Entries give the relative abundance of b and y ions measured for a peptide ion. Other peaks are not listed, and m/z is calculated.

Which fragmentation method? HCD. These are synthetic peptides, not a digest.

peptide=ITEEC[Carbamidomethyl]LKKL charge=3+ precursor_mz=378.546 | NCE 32
BEGIN PEAKS
132.102 : 0.66 = y1
215.139 : 0.18 = b2
260.197 : 1.00 = y2
331.207 : 0.11 = y5^2
388.292 : 0.58 = y3
395.728 : 0.14 = y6^2
460.250 : 0.26 = y7^2
501.376 : 0.19 = y4
501.768 : 0.14 = b8^2
510.773 : 0.66 = y8^2
633.255 : 0.09 = b5
661.407 : 0.63 = y5
790.449 : 1.00 = y6
919.492 : 0.28 = y7
END PEAKS

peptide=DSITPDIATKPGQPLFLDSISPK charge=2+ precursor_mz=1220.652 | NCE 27
BEGIN PEAKS
244.166 : 0.33 = y2
316.150 : 0.08 = b3
331.198 : 0.33 = y3
417.198 : 0.25 = b4
531.314 : 0.33 = y5
742.362 : 0.17 = b7
813.399 : 0.17 = b8
906.517 : 0.33 = y17^2
914.447 : 0.17 = b9
1012.557 : 0.58 = y19^2
1042.542 : 0.08 = b10
1063.081 : 0.17 = y20^2
1116.630 : 0.25 = y10
1163.139 : 0.25 = y22^2
1398.763 : 1.00 = y13
1526.858 : 0.08 = y14
1627.905 : 0.08 = y15
1698.943 : 0.17 = y16
END PEAKS

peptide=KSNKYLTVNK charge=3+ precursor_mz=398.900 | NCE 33
BEGIN PEAKS
147.113 : 0.39 = y1
216.134 : 0.04 = b2
261.156 : 1.00 = y2
311.171 : 0.04 = b5^2
330.177 : 0.19 = b3
360.224 : 0.24 = y3
433.261 : 0.06 = y7^2
458.272 : 0.20 = b4
461.272 : 0.67 = y4
490.282 : 0.04 = y8^2
533.798 : 0.06 = y9^2
574.356 : 0.35 = y5
621.336 : 0.04 = b5
734.420 : 0.02 = b6
737.419 : 0.20 = y6
865.514 : 0.04 = y7
END PEAKS

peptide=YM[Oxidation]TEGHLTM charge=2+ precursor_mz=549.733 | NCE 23
BEGIN PEAKS
150.058 : 0.13 = y1
251.106 : 0.30 = y2
311.106 : 0.38 = b2
364.190 : 0.03 = y3
368.142 : 0.06 = b6^2
412.154 : 0.07 = b3
424.684 : 0.15 = b7^2
468.202 : 0.10 = y8^2
475.208 : 0.52 = b8^2
558.270 : 0.08 = y5
687.313 : 0.11 = y6
735.277 : 0.12 = b6
788.361 : 1.00 = y7
848.361 : 0.25 = b7
935.396 : 0.11 = y8
949.408 : 0.12 = b8
END PEAKS

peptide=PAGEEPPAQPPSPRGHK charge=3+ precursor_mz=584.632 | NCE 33
BEGIN PEAKS
147.113 : 0.03 = y1
169.097 : 0.16 = b2
226.119 : 0.10 = b3
341.193 : 0.02 = y3
355.161 : 0.15 = b4
389.720 : 0.08 = y7^2
438.246 : 0.48 = y8^2
484.204 : 0.32 = b5
581.257 : 0.28 = b6
586.320 : 0.07 = y11^2
594.347 : 0.05 = y5
634.847 : 0.76 = y12^2
681.379 : 0.05 = y6
749.346 : 0.21 = b8
778.432 : 0.37 = y7
792.400 : 0.06 = y15^2
827.918 : 0.05 = y16^2
875.485 : 1.00 = y8
1003.543 : 0.05 = y9
1074.580 : 0.03 = y10
1171.633 : 0.05 = y11
1268.686 : 0.02 = y12
END PEAKS